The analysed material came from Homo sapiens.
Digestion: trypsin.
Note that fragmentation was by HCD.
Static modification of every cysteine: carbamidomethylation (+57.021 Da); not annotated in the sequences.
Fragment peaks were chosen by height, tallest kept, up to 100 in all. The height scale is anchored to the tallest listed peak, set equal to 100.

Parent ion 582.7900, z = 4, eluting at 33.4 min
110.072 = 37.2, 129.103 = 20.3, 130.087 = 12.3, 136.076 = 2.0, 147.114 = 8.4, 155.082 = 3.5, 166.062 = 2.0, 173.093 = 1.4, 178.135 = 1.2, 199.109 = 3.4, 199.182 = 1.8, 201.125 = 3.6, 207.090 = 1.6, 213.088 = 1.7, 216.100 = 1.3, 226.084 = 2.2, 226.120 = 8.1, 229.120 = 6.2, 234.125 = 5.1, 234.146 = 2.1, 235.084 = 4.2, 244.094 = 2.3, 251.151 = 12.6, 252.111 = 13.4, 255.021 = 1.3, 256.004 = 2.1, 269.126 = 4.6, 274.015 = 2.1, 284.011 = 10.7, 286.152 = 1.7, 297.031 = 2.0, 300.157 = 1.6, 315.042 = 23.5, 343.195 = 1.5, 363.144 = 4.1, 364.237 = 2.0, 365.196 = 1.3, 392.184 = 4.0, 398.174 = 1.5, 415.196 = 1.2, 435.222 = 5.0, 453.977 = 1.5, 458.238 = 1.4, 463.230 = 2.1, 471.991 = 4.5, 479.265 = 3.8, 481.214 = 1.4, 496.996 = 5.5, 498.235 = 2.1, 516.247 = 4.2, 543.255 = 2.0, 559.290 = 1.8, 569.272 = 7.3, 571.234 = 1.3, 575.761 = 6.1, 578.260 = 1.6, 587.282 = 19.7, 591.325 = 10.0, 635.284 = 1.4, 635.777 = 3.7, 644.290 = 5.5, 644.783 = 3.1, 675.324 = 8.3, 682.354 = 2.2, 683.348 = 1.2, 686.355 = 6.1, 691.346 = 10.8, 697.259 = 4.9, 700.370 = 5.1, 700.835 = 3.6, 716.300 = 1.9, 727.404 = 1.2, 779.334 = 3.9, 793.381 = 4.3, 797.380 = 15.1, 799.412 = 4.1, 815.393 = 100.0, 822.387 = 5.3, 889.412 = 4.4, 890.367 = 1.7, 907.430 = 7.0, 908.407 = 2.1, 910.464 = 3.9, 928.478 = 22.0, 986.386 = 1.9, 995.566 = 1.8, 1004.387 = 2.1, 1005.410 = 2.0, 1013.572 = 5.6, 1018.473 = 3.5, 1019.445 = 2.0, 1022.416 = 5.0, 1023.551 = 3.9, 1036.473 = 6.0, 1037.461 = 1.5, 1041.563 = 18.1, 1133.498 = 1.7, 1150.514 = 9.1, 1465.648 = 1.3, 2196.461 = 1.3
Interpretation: ERETALDILHNENSDRGGSSK (near certain)
Monoisotopic mass: 2327.1102 Da
Intensity explained: 70%
Protein: Merlin (NF2, P35240)
Protein positions: 553-573
Order not shown by the fragments: E1-R2, S14-D15, G17-S19
Fragment ions: y1 = 147.11, y2 = 234.15, y5 = 435.22, y6 = 591.33, y8 = 793.38, y9 = 907.43, y10 = 1036.47, y11 = 1150.51, y11++ = 575.76, y12++ = 644.29, y13++ = 700.84, b2 = 286.15, b3 = 415.20, b4 = 516.25, b5 = 587.28, b6 = 700.37, b7 = 815.39, b8 = 928.48, b9 = 1041.56, y1-H2O = 129.10, y1-NH3 = 130.09, y9-H2O = 889.41, y10-NH3 = 1019.45, y11-NH3 = 1133.50, y12-H2O++ = 635.28, y12-NH3++ = 635.78, b2-NH3 = 269.13, b4-H2O = 498.24, b5-H2O = 569.27, b6-H2O = 682.35, b7-H2O = 797.38, b8-H2O = 910.46, b9-H2O = 1023.55, a5 = 559.29, a9 = 1013.57, internal TA-H2O = 155.08, internal TA = 173.09, internal LD-CO = 201.13, internal NE-CO = 216.10, internal NE-H2O = 226.08, internal LD = 229.12, internal NE = 244.09, internal LH = 251.15, internal HN = 252.11, internal ALD = 300.16, internal ILH = 364.24, internal LHN = 365.20, internal RETA = 458.24, internal DILH = 479.27, H immonium = 110.07